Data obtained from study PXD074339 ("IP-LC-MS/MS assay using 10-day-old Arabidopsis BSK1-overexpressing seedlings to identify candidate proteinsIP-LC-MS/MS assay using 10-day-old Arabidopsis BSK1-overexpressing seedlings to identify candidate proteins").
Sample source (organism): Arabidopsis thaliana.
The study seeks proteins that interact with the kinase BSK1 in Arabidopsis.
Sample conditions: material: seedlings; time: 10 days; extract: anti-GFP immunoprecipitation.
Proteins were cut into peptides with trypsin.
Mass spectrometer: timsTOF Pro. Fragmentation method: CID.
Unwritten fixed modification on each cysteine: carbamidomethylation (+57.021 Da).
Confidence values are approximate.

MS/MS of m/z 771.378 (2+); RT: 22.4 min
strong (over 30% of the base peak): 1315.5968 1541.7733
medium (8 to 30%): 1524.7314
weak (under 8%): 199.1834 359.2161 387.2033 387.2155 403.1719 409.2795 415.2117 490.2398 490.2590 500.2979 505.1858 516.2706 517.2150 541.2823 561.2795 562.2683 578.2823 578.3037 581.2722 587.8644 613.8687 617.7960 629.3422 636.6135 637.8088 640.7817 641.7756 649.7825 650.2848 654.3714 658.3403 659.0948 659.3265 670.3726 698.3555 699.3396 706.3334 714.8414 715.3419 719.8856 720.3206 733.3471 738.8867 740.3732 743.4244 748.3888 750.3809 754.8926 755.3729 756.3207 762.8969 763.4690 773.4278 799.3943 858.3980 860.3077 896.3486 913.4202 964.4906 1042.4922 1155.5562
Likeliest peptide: LICLENTHANSGGR (near certain)
Bond coverage: 8 of 13; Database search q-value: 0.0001; Order not shown by the fragments: T7-H8, N10-R14
Fragment matches:
1315.60	y12
799.39	y8
561.28	y6
1042.49	y10
490.24	y5
913.42	y9
629.34	b5
578.28	y11(2+)
715.34	y13(2+) isotope
714.84	y13(2+)
517.22	internal-CLEN
387.20	b3
1155.56	y11
359.22	a3
500.30	b4
650.28	y12-17(2+) isotope
706.33	y13-17(2+)
649.78	y12-17(2+)
199.18	a2